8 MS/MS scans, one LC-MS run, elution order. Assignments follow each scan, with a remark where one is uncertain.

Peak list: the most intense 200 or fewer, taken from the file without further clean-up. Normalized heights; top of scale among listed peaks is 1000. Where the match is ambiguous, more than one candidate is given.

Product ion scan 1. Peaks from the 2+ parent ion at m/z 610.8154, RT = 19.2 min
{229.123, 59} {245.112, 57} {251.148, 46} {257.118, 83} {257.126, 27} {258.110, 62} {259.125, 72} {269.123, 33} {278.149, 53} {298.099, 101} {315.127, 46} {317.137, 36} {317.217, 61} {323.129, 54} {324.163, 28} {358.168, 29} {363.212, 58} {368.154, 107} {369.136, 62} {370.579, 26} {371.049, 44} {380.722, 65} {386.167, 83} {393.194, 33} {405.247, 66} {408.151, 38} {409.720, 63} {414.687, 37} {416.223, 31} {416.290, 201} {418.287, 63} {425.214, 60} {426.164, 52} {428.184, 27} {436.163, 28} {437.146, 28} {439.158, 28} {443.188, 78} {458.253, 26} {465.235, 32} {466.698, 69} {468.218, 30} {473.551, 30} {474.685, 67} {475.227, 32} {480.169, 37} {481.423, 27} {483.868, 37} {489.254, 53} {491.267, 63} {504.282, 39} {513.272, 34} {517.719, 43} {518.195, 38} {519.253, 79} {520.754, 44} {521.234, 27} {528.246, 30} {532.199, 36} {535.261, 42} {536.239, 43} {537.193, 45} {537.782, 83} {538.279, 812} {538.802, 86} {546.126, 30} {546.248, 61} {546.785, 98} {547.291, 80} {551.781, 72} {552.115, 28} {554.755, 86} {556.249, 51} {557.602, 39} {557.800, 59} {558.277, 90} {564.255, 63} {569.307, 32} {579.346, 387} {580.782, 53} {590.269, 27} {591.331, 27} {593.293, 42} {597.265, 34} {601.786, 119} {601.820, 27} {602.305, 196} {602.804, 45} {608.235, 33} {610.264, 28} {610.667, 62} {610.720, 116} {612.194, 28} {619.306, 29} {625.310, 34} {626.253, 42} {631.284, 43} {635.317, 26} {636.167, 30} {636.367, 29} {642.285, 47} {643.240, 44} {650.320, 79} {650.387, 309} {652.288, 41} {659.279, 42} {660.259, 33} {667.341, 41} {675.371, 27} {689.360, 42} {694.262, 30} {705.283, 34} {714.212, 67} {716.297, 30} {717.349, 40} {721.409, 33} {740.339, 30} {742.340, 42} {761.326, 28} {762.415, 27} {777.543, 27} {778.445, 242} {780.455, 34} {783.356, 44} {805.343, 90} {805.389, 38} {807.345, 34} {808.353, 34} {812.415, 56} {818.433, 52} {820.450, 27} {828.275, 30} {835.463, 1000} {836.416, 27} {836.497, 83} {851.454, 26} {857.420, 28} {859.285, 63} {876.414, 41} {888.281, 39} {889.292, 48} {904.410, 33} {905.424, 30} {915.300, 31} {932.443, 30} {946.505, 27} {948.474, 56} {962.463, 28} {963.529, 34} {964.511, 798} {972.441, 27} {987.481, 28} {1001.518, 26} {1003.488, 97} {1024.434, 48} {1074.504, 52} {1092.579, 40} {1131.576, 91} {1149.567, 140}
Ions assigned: 257.126 [int GQA] | 258.110 [b3] | 317.217 [y3] | 368.154 [b4-H2O] | 369.136 [b4-NH3] | 386.167 [b4] | 409.720 [y8-NH3 2+] | 416.290 [y4] | 426.164 [b5-NH3] | 443.188 [b5] | 538.279 [y10-NH3 2+] | 546.785 [y10 2+] | 547.291 [y10 2+ 13C] | 579.346 [y5] | 601.820 [precursor-H2O 2+] | 602.305 [precursor-NH3 2+] | 602.804 [precursor-NH3 2+ 13C] | 642.285 [b7] | 650.387 [y6] | 778.445 [y7] | 805.343 [b8] | 818.433 [y8-NH3] | 835.463 [y8] | 904.410 [b9] | 946.505 [y9-NH3] | 963.529 [y9] | 1003.488 [b10] | 1074.504 [b11] | 1092.579 [y10] | 1149.567 [y11]
Top candidate: AGQ(+0.98)QGQAYVVAK - tentative, 55% / AGQQ(+0.98)GQAYVVAK - tentative, 45%
Too few site-determining ions to place the modification firmly.
From protein: Parvulin-like PPIase (CCNA_01971, A0A0H3C975)

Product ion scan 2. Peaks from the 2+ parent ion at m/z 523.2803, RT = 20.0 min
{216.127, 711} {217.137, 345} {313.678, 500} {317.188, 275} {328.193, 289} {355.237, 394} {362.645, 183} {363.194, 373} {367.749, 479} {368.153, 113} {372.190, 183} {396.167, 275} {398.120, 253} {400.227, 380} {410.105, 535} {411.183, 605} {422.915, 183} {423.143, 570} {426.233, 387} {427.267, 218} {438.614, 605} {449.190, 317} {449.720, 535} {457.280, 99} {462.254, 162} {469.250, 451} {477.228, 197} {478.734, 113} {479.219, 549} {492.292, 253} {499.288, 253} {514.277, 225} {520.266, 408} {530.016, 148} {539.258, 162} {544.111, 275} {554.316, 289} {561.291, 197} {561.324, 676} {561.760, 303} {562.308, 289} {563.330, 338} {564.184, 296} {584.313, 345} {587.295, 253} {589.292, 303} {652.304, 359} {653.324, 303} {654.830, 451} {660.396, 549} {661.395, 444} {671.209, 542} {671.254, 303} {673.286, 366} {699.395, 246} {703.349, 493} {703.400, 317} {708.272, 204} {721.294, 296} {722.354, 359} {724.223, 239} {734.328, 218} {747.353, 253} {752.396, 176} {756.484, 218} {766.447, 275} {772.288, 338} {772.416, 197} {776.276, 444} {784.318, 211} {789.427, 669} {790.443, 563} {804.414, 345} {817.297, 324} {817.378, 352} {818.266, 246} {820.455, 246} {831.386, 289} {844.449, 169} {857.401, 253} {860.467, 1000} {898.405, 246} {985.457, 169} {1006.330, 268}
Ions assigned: 363.194 [y3] | 368.153 [b5-H2O] | 462.254 [y4] | 514.277 [precursor-H2O 2+] | 561.324 [y5] | 584.313 [b7] | 660.396 [y6] | 661.395 [y6 13C] | 752.396 [b9-H2O] | 772.416 [y7-NH3] | 789.427 [y7] | 860.467 [y8]
Top candidate: GGAAEVVVSKE - firm, 99%
Monoisotopic mass: 1044.5451 Da
Bond coverage: 6 of 10
From protein: Ribosome hibernation promoting factor (hpf, A0A0H3CE34)
Termini: one end was not made by the enzyme
Order taken from the database: G1-A3, S9-E11

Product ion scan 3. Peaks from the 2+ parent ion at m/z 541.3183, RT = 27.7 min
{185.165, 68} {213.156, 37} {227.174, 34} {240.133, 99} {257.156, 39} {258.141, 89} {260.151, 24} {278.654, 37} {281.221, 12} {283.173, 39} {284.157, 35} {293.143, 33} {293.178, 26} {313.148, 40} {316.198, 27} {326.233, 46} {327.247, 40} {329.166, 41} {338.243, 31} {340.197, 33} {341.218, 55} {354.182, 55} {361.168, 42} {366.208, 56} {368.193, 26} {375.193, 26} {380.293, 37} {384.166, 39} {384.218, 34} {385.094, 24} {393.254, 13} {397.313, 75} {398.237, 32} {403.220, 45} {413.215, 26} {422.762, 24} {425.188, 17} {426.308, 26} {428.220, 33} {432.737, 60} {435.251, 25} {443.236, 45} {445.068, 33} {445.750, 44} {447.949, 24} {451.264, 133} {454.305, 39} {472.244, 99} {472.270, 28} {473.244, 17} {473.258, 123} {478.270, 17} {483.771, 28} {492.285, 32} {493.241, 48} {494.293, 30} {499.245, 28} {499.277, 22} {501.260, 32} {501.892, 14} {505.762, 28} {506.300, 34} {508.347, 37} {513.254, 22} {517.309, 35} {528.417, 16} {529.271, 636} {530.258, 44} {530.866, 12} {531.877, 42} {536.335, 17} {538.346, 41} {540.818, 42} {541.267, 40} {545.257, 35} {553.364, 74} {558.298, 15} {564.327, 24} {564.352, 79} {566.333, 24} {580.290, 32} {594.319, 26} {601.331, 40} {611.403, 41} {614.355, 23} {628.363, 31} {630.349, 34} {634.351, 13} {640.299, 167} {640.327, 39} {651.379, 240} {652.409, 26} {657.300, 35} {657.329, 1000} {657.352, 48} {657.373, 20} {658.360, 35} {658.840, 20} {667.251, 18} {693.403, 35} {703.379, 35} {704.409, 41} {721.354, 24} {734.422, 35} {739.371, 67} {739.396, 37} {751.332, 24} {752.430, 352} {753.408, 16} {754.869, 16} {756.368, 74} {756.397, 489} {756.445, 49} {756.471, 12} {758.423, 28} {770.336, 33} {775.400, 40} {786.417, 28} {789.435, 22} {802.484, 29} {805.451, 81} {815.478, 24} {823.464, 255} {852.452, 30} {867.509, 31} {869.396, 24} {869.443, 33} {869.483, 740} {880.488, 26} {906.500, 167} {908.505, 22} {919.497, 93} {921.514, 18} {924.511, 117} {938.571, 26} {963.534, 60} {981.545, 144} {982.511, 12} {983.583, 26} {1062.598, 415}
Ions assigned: 185.165 [a2] | 213.156 [b2] | 227.174 [int LL] | 329.166 [y6 2+] | 375.193 [y3] | 398.237 [int LVQG] | 472.244 [y4] | 473.244 [y4 13C] | 529.271 [y5] | 536.335 [b5-NH3] | 553.364 [b5] | 640.299 [y6-NH3] | 657.329 [y6] | 739.371 [y7-NH3] | 756.397 [y7] | 852.452 [y8-NH3] | 869.483 [y8]
Top candidate: VLLVQGPAER - firm, 99%
Monoisotopic mass: 1080.6291 Da
Bond coverage: 6 of 9
From protein: Nickel-responsive regulator NikR (CCNA_01902, A0A0H3C7P4)
Termini: one end was not made by the enzyme
Order taken from the database: V1-L2, A8-R10

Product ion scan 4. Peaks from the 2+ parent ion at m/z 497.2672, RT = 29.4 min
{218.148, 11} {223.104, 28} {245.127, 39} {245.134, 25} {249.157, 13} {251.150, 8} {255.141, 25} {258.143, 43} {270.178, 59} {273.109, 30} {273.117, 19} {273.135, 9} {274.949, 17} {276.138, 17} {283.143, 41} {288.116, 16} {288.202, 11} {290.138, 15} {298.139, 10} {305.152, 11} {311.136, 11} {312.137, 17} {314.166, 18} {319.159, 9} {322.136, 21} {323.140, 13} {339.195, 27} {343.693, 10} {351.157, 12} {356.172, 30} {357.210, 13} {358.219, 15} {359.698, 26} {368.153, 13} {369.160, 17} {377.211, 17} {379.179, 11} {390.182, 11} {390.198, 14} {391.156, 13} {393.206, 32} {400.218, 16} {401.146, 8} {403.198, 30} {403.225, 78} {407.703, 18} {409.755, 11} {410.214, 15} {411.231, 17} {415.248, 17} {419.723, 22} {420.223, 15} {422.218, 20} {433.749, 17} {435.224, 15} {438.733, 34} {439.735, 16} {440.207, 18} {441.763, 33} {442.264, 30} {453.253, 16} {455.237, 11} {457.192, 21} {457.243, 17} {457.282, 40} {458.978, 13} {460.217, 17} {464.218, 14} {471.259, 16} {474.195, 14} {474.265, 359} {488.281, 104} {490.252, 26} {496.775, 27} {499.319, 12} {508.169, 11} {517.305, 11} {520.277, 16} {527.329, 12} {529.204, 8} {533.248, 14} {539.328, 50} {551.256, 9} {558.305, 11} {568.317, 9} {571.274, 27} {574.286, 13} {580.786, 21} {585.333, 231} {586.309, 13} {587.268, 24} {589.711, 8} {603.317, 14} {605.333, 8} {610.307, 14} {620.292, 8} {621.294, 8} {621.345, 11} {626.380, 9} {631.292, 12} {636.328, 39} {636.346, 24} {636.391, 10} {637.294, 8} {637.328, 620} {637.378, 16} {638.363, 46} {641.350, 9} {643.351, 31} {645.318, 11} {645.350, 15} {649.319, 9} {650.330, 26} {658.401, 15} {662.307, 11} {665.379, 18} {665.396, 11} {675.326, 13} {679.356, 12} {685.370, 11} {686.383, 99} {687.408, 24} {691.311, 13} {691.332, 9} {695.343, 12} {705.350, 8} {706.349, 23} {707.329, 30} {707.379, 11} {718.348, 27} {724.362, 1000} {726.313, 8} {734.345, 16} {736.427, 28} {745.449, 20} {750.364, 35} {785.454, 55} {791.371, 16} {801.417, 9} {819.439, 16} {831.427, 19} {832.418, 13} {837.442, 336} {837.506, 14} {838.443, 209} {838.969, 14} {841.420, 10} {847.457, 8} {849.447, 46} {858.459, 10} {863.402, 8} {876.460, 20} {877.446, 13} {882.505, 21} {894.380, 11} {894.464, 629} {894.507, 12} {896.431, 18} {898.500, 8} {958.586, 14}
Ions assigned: 258.143 [int GLS] | 270.178 [b3] | 273.117 [y2-NH3] | 322.136 [int SYA] | 339.195 [b4-H2O] | 357.210 [b4] | 403.225 [y3] | 410.214 [y7-H2O 2+] | 435.224 [int LSYA] | 438.733 [y8-H2O 2+] | 457.243 [y4-NH3] | 474.265 [y4] | 520.277 [b5] | 620.292 [y5-NH3] | 637.328 [y5] | 686.383 [b7-H2O] | 706.349 [y6-H2O] | 707.329 [y6-NH3] | 724.362 [y6] | 801.417 [b8-H2O] | 819.439 [b8] | 837.442 [y7] | 838.443 [y7 13C] | 876.460 [y8-H2O] | 877.446 [y8-NH3] | 894.464 [y8]
Top candidate: VGLSYALDR - firm, 99%
Monoisotopic mass: 992.5291 Da
Bond coverage: 7 of 8
From protein: Acyl-CoA dehydrogenase (CCNA_03184, A0A0H3CAZ0)
Termini: one end was not made by the enzyme
Order taken from the database: L7-D8

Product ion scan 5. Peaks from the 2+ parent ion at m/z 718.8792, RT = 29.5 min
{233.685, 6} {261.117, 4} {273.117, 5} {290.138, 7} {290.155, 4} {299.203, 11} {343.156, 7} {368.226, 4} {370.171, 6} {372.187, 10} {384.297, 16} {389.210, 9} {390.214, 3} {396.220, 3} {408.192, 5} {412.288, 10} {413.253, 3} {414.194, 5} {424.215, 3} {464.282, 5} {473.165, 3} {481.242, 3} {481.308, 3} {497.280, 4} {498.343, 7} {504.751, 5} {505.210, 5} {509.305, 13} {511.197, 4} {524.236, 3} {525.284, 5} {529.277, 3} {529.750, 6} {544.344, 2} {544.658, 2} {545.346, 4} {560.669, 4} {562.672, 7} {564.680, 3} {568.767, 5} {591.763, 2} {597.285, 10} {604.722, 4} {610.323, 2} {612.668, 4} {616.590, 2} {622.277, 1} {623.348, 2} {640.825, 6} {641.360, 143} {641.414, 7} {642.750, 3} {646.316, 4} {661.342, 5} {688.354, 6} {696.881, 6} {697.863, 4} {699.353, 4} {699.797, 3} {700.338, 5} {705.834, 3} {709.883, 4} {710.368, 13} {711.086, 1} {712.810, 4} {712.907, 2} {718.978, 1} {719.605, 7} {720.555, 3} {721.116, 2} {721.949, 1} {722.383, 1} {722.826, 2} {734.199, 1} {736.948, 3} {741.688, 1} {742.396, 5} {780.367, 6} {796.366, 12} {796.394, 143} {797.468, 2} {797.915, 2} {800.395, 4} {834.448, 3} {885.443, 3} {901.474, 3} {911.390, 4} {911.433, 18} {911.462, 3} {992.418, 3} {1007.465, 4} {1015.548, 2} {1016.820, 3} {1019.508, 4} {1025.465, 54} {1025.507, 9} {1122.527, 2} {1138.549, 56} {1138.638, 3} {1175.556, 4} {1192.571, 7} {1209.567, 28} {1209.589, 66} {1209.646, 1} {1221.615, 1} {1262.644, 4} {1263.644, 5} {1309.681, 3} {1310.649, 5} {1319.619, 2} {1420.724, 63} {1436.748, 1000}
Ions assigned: 273.117 [y2-NH3] | 299.203 [b3] | 372.187 [y3-NH3] | 384.297 [a4] | 389.210 [y3] | 390.214 [y3 13C] | 408.192 [int PYF] | 412.288 [b4] | 414.194 [int ALND] | 509.305 [b5-NH3] | 623.348 [b6-H2O] | 641.360 [b6] | 646.316 [y11-NH3 2+] | 699.353 [y5] | 709.883 [precursor-H2O 2+] | 710.368 [precursor-NH3 2+] | 796.394 [y6] | 901.474 [b8] | 911.433 [y7] | 1007.465 [y8-H2O] | 1025.465 [y8] | 1138.549 [y9] | 1192.571 [y10-NH3] | 1209.589 [y10] | 1262.644 [b11] | 1263.644 [b11 13C] | 1436.748 [precursor]
Top candidate: KVALNDPYFVDR - good, 90%
Monoisotopic mass: 1435.7460 Da
Bond coverage: 9 of 11
From protein: Citrate synthase (CCNA_01983, A0A0H3C985)
Termini: one end was not made by the enzyme
Order taken from the database: K1-V2, V10-D11

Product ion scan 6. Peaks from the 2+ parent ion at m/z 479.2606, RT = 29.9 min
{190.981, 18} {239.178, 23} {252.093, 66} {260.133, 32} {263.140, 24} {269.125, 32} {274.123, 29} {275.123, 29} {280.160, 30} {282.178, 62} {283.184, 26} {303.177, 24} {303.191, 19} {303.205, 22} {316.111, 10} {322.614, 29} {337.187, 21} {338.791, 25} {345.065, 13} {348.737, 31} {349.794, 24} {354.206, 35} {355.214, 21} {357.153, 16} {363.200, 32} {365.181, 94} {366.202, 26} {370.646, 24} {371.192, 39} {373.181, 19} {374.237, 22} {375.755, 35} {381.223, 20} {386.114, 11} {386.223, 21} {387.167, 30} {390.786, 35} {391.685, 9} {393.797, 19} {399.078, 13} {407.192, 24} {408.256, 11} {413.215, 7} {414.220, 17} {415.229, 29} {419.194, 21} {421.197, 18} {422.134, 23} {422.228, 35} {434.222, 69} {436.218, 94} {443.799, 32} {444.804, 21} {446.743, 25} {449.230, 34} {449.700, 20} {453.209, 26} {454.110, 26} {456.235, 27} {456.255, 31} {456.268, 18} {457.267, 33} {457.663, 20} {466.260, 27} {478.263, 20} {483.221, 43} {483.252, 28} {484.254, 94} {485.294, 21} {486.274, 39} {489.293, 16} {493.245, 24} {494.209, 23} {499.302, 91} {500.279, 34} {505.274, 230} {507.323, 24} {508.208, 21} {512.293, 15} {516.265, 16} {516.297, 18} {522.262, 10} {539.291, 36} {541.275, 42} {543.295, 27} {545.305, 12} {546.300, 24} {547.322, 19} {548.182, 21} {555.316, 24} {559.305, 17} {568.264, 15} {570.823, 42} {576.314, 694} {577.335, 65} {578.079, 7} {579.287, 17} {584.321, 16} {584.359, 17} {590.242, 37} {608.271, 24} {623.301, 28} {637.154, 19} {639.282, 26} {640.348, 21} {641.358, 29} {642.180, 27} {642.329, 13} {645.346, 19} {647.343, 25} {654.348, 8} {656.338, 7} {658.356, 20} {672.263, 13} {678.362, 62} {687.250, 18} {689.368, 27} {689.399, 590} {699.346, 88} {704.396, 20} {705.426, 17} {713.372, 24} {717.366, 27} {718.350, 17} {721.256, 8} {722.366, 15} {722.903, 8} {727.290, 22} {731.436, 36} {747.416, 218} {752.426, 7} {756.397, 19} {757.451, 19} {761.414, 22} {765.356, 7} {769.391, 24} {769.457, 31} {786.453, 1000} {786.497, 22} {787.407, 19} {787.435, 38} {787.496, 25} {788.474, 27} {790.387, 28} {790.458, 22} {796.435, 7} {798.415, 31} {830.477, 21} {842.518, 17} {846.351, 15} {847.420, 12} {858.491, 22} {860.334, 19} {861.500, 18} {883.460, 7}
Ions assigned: 252.093 [b3-NH3] | 269.125 [b3] | 274.123 [int AMA] | 282.178 [int PLA] | 283.184 [int PLA 13C] | 303.205 [y3] | 365.181 [b4-NH3] | 374.237 [y4] | 436.218 [b5-NH3] | 484.254 [int PLAMA] | 505.274 [y5] | 576.314 [y6] | 689.399 [y7] | 786.453 [y8] | 883.460 [y9-NH3]
Top candidate: GNPLAMAVGK - firm, 99%
Monoisotopic mass: 956.5113 Da
Bond coverage: 6 of 9
From protein: Acetylornithine aminotransferase 2 (argD2, Q9A652)
Termini: one end was not made by the enzyme
Order taken from the database: G1-N2, V8-K10

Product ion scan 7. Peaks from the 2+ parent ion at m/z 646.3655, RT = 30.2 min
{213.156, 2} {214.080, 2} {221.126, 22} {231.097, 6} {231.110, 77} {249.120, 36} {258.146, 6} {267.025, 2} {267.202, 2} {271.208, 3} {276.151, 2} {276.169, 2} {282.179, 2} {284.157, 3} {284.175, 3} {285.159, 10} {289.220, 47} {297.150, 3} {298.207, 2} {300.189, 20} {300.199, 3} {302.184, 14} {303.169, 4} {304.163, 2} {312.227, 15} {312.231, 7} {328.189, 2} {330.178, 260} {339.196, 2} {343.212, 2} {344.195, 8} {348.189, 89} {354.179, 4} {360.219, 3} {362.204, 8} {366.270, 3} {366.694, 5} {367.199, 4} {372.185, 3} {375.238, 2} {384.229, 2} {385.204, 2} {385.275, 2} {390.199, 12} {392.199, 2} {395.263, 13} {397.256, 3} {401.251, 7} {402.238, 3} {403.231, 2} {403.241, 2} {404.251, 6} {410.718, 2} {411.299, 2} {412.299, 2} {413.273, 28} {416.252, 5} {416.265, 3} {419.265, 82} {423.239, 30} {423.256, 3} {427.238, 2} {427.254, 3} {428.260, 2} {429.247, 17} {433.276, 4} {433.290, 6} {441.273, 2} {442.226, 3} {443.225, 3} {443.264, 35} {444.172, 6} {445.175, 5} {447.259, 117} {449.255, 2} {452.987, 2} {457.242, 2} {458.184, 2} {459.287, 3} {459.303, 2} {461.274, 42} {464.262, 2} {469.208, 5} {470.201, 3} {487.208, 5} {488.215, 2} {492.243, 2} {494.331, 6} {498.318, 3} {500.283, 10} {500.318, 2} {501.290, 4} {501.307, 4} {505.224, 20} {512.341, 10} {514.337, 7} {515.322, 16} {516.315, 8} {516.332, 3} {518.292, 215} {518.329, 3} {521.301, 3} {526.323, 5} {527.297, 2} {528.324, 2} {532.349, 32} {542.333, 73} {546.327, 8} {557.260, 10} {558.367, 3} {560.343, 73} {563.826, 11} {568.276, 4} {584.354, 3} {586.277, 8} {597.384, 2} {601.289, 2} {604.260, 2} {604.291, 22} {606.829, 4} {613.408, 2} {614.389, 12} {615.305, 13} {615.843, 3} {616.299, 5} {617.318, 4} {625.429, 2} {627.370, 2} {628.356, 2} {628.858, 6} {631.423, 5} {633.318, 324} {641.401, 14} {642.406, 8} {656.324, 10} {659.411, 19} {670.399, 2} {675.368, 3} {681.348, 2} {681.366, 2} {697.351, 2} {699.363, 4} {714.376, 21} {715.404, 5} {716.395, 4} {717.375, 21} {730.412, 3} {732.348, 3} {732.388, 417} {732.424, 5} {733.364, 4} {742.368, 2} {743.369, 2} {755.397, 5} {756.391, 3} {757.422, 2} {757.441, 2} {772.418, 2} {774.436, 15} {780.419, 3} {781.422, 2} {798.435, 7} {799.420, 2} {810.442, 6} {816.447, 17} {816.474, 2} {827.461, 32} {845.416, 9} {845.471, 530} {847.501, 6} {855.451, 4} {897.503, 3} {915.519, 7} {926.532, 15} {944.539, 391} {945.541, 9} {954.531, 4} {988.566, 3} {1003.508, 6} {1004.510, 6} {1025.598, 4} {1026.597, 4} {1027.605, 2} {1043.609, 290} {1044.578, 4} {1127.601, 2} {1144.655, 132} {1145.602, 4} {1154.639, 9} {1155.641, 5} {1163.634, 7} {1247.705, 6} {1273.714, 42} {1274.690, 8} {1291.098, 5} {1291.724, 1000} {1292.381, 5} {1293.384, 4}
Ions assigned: 221.126 [a2] | 231.110 [b2-H2O] | 249.120 [b2] | 282.179 [int TVV-H2O] | 300.189 [int TVV] | 330.178 [b3-H2O] | 348.189 [b3] | 403.231 [y3] | 419.265 [a4] | 423.239 [y7 2+] | 429.247 [b4-H2O] | 447.259 [b4] | 464.262 [y8-NH3 2+] | 516.315 [y4] | 563.826 [y10-H2O 2+] | 827.461 [y7-H2O] | 845.471 [y7] | 926.532 [y8-H2O] | 944.539 [y8] | 945.541 [y8 13C] | 1025.598 [y9-H2O] | 1026.597 [y9-H2O 13C] | 1027.605 [y9-H2O 13C2] | 1043.609 [y9] | 1144.655 [y10] | 1291.724 [precursor]
Top candidate: FTVVDTLLRID - good, 85% / another sequence or form - speculative, 15%
Monoisotopic mass: 1290.7184 Da
Bond coverage: 6 of 10
From protein: Membrane alanine aminopeptidase (CCNA_01202, A0A0H3C5Y0)
Termini: one end was not made by the enzyme
Order taken from the database: D5-L7, R9-D11

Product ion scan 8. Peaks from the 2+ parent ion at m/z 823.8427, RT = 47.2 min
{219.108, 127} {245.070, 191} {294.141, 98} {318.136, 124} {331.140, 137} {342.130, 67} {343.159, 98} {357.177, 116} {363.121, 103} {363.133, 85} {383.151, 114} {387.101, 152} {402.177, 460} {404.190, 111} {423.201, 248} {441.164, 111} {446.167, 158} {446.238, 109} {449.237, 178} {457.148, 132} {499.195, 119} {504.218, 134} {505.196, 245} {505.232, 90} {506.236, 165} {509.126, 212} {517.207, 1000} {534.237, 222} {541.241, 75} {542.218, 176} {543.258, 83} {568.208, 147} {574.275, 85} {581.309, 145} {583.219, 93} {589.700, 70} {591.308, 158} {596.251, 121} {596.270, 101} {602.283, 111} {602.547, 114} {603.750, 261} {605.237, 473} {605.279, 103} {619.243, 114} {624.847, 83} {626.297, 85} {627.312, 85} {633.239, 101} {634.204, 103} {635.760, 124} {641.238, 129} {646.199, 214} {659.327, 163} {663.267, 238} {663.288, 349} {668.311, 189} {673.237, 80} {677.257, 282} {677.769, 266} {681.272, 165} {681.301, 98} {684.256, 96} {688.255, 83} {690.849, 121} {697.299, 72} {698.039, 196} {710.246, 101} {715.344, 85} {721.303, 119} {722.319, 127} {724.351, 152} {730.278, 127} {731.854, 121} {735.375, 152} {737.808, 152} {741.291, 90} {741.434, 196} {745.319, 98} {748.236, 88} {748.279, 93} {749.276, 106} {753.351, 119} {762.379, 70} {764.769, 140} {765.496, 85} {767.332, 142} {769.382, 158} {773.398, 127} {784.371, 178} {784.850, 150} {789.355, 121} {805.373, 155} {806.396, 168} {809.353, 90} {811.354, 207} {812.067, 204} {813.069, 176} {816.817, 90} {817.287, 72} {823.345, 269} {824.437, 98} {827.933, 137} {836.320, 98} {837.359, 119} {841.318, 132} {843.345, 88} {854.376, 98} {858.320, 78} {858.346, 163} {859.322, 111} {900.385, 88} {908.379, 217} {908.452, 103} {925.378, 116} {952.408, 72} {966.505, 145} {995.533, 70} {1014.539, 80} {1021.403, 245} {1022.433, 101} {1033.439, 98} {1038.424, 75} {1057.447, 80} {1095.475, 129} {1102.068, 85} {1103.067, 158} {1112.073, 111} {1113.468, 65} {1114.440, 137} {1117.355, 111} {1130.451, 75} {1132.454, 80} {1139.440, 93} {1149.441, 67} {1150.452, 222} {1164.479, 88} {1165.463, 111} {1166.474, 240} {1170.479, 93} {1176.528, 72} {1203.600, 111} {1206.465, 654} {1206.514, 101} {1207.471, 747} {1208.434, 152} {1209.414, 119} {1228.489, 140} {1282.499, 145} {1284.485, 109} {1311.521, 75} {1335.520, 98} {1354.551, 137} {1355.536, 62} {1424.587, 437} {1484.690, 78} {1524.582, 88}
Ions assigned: 294.141 [y3] | 402.177 [b4] | 423.201 [y4-H2O] | 499.195 [b5-H2O] | 517.207 [b5] | 596.251 [b6-H2O] | 626.297 [y6] | 789.355 [y7] | 858.346 [b8] | 900.385 [y8-H2O] | 1021.403 [b9] | 1033.439 [y9] | 1113.468 [y10-NH3] | 1149.441 [b10] | 1206.465 [b11] | 1207.471 [b11 13C] | 1228.489 [y11-NH3] | 1335.520 [b12-H2O] | 1424.587 [b13]
Top candidate: AC(+57.02)GIDPDEYQGFAFG - tentative, 55% / another sequence or form - tentative, 45%

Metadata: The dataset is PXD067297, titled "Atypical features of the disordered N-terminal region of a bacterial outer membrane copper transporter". The sample under study is from Caulobacter vibrioides NA1000. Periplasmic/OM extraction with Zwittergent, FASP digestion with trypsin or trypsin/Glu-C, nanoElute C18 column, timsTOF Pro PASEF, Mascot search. Sample details: strain: NA1000; medium: PYE. The protease used was trypsin. Acquisition instrument: timsTOF Pro.